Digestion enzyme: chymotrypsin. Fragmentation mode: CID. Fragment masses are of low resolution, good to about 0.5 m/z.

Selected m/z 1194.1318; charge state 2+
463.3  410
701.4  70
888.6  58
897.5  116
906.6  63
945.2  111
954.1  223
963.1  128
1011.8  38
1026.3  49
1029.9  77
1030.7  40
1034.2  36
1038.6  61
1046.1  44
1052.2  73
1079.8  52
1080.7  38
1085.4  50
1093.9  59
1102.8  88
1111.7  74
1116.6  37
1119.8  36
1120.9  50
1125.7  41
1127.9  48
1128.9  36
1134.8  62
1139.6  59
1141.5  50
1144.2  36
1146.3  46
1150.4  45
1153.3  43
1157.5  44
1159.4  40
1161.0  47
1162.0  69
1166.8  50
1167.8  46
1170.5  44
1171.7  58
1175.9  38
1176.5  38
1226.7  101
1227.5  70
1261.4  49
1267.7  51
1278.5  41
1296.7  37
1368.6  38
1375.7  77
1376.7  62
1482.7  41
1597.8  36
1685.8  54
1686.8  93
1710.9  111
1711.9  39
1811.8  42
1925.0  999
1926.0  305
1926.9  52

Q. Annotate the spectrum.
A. y4 at 463.3, b10 at 1038.6, b11 at 1139.6, b12 at 1267.7, b15 at 1597.8, b16 at 1710.9, b17 at 1811.8, b18 at 1925.0, b18++ at 963.1, b17-H2O++ at 897.5, b18-H2O++ at 954.1, b21-H2O++ at 1102.8, b16 13C at 1711.9, b18 13C at 1926.0

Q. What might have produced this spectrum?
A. TVEAPMPKLATQSNEITIPVTF
Reliability: 0.99

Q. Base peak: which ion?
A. You are looking at b18 at m/z 1925.0, which corresponds to the first 18 residues (TVEAPMPKLATQSNEITI), charge 1+.

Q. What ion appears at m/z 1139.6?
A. Assignment for m/z 1139.6: b11, i.e. the first 11 residues (TVEAPMPKLAT), charge 1+.

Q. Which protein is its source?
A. Heat shock protein beta-1 (HSPB1, P04792), residues 164 to 185.

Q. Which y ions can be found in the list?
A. y4.